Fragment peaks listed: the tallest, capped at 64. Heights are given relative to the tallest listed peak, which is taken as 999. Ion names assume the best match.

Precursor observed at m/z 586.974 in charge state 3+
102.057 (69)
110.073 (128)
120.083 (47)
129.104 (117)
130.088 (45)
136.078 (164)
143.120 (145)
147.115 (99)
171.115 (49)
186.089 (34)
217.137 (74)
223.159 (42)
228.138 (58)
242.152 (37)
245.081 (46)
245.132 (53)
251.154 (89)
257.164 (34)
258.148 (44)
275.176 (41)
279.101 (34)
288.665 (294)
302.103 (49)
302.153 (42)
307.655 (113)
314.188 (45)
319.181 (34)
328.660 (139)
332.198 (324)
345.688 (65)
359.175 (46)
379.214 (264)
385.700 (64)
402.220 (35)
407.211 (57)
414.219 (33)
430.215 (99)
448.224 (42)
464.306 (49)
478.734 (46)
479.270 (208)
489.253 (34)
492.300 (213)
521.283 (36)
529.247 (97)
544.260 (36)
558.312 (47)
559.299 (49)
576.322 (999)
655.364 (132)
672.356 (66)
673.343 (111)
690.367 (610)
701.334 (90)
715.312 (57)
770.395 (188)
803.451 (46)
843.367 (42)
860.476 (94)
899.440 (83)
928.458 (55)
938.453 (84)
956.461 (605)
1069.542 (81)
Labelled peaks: 147.115 [y1 +K] | 275.176 [y2 +Q] | 332.198 [y3 +G] | 479.270 [y4 +F] | 576.322 [y5 +P] | 288.665 [y5(2+)] | 690.367 [y6 +N] | 345.688 [y6(2+)] | 803.451 [y7 +I] | 860.476 [y8 +G] | 242.152 [b2 +LQ] | 379.214 [b3 +H] | 492.300 [b4 +L] | 655.364 [b5 +Y] | 770.395 [b6 +D] | 385.700 [b6(2+)] | 899.440 [b7 +E] | 956.461 [b8 +G] | 478.734 [b8(2+)] | 1069.542 [b9 +I] | 129.104 [y1-18] | 130.088 [y1-17] | 257.164 [y2-18] | 258.148 [y2-17] | 314.188 [y3-18] | 559.299 [y5-17] | 673.343 [y6-17] | 544.260 [y10-17(2+)] | 319.181 [b5-18(2+)] | 938.453 [b8-18] | 464.306 [a4] | 143.120 [internal GI-28] | 171.115 [internal GI] | 186.089 [internal GQ] | 217.137 [internal PF-28] | 223.159 [internal HL-28] | 228.138 [internal IN] | 245.081 [internal DE] | 245.132 [internal PF] | 251.154 [internal HL] | 279.101 [internal YD] | 302.103 [internal DEG] | 302.153 [internal PFG] | 359.175 [internal NPF] | 414.219 [internal HLY] | 430.215 [internal PFGQ] | 529.247 [internal HLYD] | 102.057 [immonium E] | 110.073 [immonium H] | 120.083 [immonium F] | 136.078 [immonium Y]
Top candidate: LQHLYDEGINPFGQK - almost certain, 99%
Monoisotopic mass: 1757.8737 Da | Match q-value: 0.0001 | Precursor neutral mass: 1757.900 Da | Stretches of unproven order: L1-Q2

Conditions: Sample conditions: material: bacterial cells; medium: meat simulation medium; time: exponential growth phase. Peptides were produced with trypsin as the protease. Instrument: Q Exactive HF-X (fragmentation by HCD).